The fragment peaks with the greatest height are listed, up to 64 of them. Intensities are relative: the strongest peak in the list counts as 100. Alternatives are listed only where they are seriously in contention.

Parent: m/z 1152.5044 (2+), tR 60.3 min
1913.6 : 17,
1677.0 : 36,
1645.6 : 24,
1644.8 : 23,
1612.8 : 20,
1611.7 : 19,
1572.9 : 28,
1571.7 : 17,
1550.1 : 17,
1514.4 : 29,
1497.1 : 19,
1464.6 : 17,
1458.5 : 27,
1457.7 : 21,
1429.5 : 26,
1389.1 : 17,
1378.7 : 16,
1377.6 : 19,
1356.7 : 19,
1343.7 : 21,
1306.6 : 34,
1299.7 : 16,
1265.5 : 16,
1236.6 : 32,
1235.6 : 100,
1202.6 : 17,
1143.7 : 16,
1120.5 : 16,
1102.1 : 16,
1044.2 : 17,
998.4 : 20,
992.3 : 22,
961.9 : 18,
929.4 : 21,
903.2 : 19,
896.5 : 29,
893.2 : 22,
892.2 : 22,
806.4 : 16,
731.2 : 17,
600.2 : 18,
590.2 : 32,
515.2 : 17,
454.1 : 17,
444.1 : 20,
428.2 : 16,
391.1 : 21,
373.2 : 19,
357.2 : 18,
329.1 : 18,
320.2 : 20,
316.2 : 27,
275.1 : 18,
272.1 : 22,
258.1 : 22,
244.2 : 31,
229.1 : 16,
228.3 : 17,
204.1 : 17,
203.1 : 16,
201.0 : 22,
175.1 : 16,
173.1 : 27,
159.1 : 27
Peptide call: TAFASSDC[Carbamidomethyl]SAAPLEMMENFPK
Confidence: secure
Competing matches: none
Elemental formula: C98H150N24O34S3
Monoisotopic mass: 2302.9908 Da
Backbone bonds with an ion: 9 of 20
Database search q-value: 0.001
Source protein: Protein diaphanous homolog 3 (DIAPH3, Q9NSV4)
Position in protein: 95-115
Organism: Homo sapiens
Measured neutral mass: 2302.994 Da
Order taken from the database: A4-C8, P12-E14, M15-F19, P20-K21
Fragment ions: y2 +PK 244.2 | y7 896.5 | y10 +PLE 1235.6 | y11 +A 1306.6 | y12 +A 1377.6 | y13 +S 1464.6 | y20^2+ 1102.1 | b2 +TA 173.1 | b3 +F 320.2 | b10 998.4 | y9-18 1120.5 | b4-18 373.2 | b4 or y3 391.1 | prec-18^2+ 1143.7 | y10 isotope 1236.6 | y12 isotope 1378.7

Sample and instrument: The study's record names Homo sapiens and Human coronavirus OC43. Conditions of this sample: strain: HEK293; material: cells. Enzyme used for proteolysis: trypsin. The instrument in this experiment was Orbitrap Fusion Lumos; ions were fragmented by HCD. Fragment masses are of low resolution, good to about 0.5 m/z.